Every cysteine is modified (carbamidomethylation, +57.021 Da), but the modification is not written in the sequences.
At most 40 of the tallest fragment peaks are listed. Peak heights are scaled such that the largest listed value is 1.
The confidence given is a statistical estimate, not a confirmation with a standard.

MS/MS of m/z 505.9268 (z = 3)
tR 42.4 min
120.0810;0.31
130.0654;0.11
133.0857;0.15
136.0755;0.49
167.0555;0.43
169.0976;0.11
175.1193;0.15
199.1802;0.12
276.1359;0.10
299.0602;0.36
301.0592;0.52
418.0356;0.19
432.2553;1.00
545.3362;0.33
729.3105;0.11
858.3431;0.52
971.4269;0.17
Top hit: MRDYYEILGVTR
Estimated confidence: 90%
Modified residues: none | Calculated mass: 1514.7551 Da | Matched intensity: 54% | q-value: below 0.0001 | Source protein: Chaperone protein DnaJ (dnaJ, P22305) | Location: 1-12 | Species: Caulobacter vibrioides
Peak labels:
y(4)	432.2553
b(6)	858.3431
imm Y	136.0755
y(5)	545.3362
b(7)	971.4269
y(1)	175.1193
b(5)	729.3105

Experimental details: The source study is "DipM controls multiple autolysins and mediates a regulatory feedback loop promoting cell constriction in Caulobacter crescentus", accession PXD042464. The sample originates from Caulobacter vibrioides. Experimental condition: strain: NA1000 derivative; material: cells; extract: anti-FLAG co-immunoprecipitation after formaldehyde crosslinking. Protein digestion was performed with trypsin. MS instrument: Q Exactive Plus | fragmentation: HCD.